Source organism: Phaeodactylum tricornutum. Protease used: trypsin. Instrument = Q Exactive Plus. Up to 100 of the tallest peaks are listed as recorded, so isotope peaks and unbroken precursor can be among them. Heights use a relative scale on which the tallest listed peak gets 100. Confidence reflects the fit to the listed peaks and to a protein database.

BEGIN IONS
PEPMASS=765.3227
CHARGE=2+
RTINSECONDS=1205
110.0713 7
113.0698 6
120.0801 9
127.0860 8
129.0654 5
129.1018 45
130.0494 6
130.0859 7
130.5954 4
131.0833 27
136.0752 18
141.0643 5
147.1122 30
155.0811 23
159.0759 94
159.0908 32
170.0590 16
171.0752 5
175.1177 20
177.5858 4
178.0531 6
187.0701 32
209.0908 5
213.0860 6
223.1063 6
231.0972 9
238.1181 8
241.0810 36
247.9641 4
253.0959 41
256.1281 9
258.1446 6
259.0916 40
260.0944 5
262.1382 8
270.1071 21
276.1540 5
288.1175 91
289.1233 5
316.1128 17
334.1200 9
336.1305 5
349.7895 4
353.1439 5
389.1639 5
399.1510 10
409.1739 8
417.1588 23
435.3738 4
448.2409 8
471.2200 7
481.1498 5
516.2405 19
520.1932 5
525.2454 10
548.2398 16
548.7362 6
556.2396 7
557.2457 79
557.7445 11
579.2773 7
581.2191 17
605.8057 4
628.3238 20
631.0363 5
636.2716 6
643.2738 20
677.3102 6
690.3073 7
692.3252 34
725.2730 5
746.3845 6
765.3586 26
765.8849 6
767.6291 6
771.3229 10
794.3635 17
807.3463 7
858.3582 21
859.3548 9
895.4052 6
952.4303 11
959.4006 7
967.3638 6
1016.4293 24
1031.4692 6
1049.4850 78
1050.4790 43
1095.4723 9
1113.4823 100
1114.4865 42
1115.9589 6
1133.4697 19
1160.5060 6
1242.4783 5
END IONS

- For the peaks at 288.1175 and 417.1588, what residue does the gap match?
  The gap equals 129.0413 and corresponds to glutamate (E), which has a residue mass of 129.0426.

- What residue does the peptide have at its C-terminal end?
  It is lysine (K).

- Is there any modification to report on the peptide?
  Yes; oxidation on M12.

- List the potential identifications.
  TGEEPGTSQSFM(ox)DK
Estimated confidence: 99%

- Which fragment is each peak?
  120.08 imm(F), 127.09 int PG-CO, 129.10 y1-H2O, 130.09 y1-NH3, 131.08 a2, 141.06 b2-H2O, 147.11 y1, 155.08 int PG, 159.08 b2, 187.07 int GE, 231.10 int EE-CO, 238.12 int PGT-H2O, 241.08 int EE-H2O, 256.13 int PGT, 259.09 int EE, 260.09 int EE M+1, 262.14 y2, 270.11 b3-H2O, 288.12 b3, 289.12 b3 M+1, 316.11 int GEE, 389.16 a4, 399.15 b4-H2O, 409.17 y3, 417.16 b4, 471.22 int PGTSQ, 525.25 y10-CH4SO^2, 548.24 y10-H2O^2, 548.74 y10-H2O^2 M+1, 556.24 y4, 557.25 y10^2, 557.74 y10^2 M+1, 579.28 y5-CH4SO, 643.27 y5, 771.32 y6, 794.36 y7-CH4SO, 858.36 y7, 859.35 y7 M+1, 895.41 y8-CH4SO, 952.43 y9-CH4SO, 959.40 y8, 1016.43 y9, 1049.49 y10-CH4SO, 1050.48 y10-CH4SO M+1, 1095.47 y10-H2O, 1113.48 y10, 1114.49 y10 M+1

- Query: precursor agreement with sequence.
  Against the calculated m/z of 765.3249, the error is -2.8 ppm.